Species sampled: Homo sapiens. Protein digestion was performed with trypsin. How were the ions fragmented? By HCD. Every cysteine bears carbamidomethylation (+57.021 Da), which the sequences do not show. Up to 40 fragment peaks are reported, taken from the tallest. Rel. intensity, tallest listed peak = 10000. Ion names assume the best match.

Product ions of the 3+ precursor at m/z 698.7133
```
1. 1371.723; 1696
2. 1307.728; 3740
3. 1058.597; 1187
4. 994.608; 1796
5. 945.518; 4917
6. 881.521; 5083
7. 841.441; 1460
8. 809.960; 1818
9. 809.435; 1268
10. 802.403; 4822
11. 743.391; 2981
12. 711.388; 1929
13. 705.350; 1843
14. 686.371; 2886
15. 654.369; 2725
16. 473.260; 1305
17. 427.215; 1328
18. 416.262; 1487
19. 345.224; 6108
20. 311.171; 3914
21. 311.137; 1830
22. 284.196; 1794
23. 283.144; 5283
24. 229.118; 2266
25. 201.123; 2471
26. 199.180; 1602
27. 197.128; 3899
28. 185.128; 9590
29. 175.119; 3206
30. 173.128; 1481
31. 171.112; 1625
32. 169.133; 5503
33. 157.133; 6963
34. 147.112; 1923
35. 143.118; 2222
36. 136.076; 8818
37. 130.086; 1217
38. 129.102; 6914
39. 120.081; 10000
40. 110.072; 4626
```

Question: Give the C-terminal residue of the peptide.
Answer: Residue: arginine (R).

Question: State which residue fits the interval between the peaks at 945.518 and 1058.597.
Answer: The gap is 113.079, which matches leucine or isoleucine (L/I), residue mass 113.084.

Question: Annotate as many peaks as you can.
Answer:
m/z 157.133: a2
m/z 175.119: y1
m/z 185.128: b2
m/z 284.196: b3
m/z 311.171: int. PVN
m/z 345.224: y3
m/z 427.215: int. PSEL
m/z 473.260: y8^2
m/z 654.369: y12-CH4SO^2
m/z 686.371: y12^2
m/z 711.388: y13-CH4SO^2
m/z 743.391: y13^2
m/z 809.435: b15-NH3^2
m/z 841.441: y15^2
m/z 881.521: y8-CH4SO
m/z 945.518: y8
m/z 994.608: y9-CH4SO
m/z 1058.597: y9
m/z 1307.728: y12-CH4SO
m/z 1371.723: y12

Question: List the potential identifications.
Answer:
1. IAVEPVNPSELPKM(ox)LDGLR: confident

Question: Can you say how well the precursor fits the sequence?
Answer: The calculated value is m/z 698.7136, and the resulting error is -0.5 ppm.

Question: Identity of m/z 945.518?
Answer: m/z 945.518, ion y8, the last 8 residues (PKMLDGLR), charge 1+.